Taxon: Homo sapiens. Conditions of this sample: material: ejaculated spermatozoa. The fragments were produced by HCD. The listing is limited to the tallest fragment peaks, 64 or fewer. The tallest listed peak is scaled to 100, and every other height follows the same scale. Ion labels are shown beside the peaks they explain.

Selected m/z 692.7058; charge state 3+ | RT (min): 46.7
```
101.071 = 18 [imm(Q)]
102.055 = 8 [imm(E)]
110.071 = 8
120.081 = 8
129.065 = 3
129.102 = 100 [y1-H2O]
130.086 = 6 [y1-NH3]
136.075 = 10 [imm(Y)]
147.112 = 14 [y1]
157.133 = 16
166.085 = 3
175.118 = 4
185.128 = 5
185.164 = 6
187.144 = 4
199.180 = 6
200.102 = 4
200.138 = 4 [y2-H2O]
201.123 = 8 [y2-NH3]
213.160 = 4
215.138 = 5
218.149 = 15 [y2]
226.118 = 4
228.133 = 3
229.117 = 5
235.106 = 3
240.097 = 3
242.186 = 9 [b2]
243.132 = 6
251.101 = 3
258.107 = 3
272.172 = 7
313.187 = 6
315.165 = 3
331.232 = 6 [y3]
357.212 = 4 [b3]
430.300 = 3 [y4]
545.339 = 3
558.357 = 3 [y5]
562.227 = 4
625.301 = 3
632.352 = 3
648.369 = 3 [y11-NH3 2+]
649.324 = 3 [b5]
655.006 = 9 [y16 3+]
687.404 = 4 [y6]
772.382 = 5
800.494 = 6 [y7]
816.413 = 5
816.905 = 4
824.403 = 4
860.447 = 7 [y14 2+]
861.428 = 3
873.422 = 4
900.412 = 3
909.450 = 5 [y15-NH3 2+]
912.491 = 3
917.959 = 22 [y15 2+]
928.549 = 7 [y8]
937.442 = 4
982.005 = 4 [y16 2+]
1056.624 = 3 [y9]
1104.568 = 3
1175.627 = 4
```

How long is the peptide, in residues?
It contains 17 residues.

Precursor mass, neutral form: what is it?
2075.096 Da, which is the difference m/z − 1.00728 multiplied by 3.

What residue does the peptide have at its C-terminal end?
Lysine, K.

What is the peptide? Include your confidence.
LKDYEDQQKQLEQVIAK (99%)